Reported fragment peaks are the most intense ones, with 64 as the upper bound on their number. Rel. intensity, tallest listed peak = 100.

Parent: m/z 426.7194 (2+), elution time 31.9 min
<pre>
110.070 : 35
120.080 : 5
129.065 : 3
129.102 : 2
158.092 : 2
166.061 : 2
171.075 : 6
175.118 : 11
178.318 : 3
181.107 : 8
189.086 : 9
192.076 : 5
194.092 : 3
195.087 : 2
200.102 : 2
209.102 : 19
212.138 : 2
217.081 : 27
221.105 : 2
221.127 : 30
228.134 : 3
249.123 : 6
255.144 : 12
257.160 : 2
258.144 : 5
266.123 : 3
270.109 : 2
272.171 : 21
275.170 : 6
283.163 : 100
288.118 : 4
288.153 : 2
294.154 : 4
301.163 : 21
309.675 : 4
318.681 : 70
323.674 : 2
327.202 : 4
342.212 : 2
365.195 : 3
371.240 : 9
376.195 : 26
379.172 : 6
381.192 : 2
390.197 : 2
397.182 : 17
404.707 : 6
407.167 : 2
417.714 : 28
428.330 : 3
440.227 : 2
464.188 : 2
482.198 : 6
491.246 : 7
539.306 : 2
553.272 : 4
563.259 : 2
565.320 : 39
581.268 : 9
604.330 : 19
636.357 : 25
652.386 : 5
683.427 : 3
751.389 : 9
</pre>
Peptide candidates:
- TDAHGVPR (confidence 0.99)
Error: -0.8 ppm; Cleavages seen: 6 of 7; Peptide ends: one end was not made by the enzyme; Residues the ladder does not order: H4-G5
Matched peaks:
imm(H) 110.070
y1-NH3 158.092
y1 175.118
int AH-CO 181.107
a2 189.086
int HG 195.087
int AH 209.102
b2 217.081
y2-NH3 255.144
int AHG 266.123
b3-H2O 270.109
y2 272.171
y5++ 283.163
b3 288.118
int HGV 294.154
y6++ 318.681
int AHGV 365.195
y3 371.240
y7++ 376.195
b4-H2O 407.167
precursor-H2O++ 417.714
b5-H2O 464.188
b5 482.198
a6 553.272
b6-H2O 563.259
y5 565.320
b6 581.268
y6 636.357
y7 751.389

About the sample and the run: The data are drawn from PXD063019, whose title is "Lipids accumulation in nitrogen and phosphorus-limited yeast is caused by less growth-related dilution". Species in the dataset: Yarrowia lipolytica and Rhodotorula toruloides. Digested with trypsin. Precursors were fragmented using HCD.